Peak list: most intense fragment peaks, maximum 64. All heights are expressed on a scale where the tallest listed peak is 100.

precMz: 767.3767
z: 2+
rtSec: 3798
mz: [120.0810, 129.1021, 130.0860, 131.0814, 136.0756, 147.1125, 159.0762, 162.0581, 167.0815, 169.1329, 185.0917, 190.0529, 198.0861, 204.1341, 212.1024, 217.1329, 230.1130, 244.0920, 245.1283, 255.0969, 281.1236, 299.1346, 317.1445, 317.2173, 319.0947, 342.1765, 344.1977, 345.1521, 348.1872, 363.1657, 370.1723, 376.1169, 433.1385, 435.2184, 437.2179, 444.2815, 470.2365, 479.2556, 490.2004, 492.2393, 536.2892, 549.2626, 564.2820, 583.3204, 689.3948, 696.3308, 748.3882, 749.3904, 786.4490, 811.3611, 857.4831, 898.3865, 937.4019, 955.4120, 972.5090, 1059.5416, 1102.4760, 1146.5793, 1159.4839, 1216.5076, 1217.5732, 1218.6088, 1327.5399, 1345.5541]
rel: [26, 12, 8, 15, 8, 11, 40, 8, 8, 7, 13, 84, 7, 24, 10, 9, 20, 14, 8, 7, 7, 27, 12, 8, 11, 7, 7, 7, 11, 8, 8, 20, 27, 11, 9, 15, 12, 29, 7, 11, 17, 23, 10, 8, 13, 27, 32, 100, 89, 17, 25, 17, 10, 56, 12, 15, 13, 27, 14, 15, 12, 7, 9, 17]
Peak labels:
y1: 147.1125
y2: 204.1341
y3: 317.2173
y6: 689.3948
y7: 786.4490
y8: 857.4831
y9: 972.5090
y10: 1059.5416
y11: 1146.5793
b2: 159.0762
b3: 230.1130
b4: 317.1445
y1-H2O: 129.1021
y1-NH3: 130.0860
b3-H2O: 212.1024
b4-H2O: 299.1346
b5-H2O: 370.1723
a2: 131.0814
int(PPFQ): 470.2365
int(PPFQL): 583.3204
imm(F): 120.0810
Proposed sequence: SAASASSDAPPFQLGK
Assignment confidence: 90%
Molecular formula: C66H104N18O24 | Precursor error: -5.4 ppm | Share of listed intensity explained: 36% | Bonds covered: 12 of 15 | Protein: Sideroflexin-5 (SFXN5, Q8TD22) | Residues: 14-29 | Taxon: Homo sapiens

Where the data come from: The sample was prepared from Homo sapiens. Sample details: method: Q Exactive, LC-MS/MS. Peptide fragmentation: HCD.